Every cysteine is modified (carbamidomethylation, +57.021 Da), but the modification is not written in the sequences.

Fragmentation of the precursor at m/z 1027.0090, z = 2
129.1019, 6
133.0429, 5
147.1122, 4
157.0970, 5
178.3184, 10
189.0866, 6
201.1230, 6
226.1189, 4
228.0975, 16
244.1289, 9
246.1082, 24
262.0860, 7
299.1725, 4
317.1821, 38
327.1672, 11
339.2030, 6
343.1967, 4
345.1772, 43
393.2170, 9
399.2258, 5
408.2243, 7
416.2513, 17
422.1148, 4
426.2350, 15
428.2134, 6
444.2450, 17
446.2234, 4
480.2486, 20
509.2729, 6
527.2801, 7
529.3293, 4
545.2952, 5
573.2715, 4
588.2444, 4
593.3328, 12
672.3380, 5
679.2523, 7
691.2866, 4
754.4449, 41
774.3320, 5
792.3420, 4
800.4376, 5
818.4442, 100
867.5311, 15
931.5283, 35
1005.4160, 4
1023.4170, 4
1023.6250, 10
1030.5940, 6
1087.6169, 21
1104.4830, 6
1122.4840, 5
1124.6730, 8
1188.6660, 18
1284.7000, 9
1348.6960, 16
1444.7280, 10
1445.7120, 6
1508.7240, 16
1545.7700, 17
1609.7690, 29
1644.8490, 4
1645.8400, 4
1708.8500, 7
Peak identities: 147.11: y1 | 393.22: y3 | 480.25: y4 | 593.33: y5 | 818.44: y7 | 931.53: y8 | 1030.59: y9 | 1087.62: y10 | 1188.67: y11 | 1348.70: y12 | 1508.72: y13 | 1609.77: y14 | 1708.85: y15 | 189.09: b2 | 246.11: b3 | 345.18: b4 | 444.25: b5 | 545.30: b6 | 1023.42: b10 | 1122.48: b11 | 129.10: y1-H2O | 754.44: y7-CH4SO | 800.44: y7-H2O | 867.53: y8-CH4SO | 1023.63: y10-CH4SO | 1124.67: y11-CH4SO | 1284.70: y12-CH4SO | 1444.73: y13-CH4SO | 1545.77: y14-CH4SO | 1644.85: y15-CH4SO | 228.10: b3-H2O | 327.17: b4-H2O | 426.24: b5-H2O | 527.28: b6-H2O | 1005.42: b10-H2O | 1104.48: b11-H2O | 317.18: a4 | 416.25: a5 | 157.10: int. GV | 201.12: int. VT | 226.12: int. PQ | 244.13: int. SGV | 262.09: int. TC | 339.20: int. LPQ | 343.20: int. SGVV | 422.11: int. TCC | 573.27: int. PQLSM[+15.9949] | 672.34: int. PQLSM[+15.9949]V | 133.04: C(cam) immonium | 1645.84: y15-CH4SO iso1
Shortlist:
  TSGVVTCCTGVLPQLSM[+15.9949]VK (99%)
PTMs: oxidation on M17 | Chemical formula: C85H149N23O29S3 | Theoretical neutral mass: 2052.0054 Da | Precursor error: -0.9 ppm | Cleavages seen: 15 of 18 | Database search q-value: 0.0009 | Residues whose order the peaks leave open: T1-S2, P13-Q14, M17-V18

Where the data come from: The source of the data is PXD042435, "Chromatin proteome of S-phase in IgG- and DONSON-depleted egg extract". In terms of species, the sample is from Xenopus laevis. Conditions of this sample: material: egg extract replicating chromatin; fraction: band 06. For digestion, trypsin was used. These spectra were measured on Orbitrap Fusion Lumos.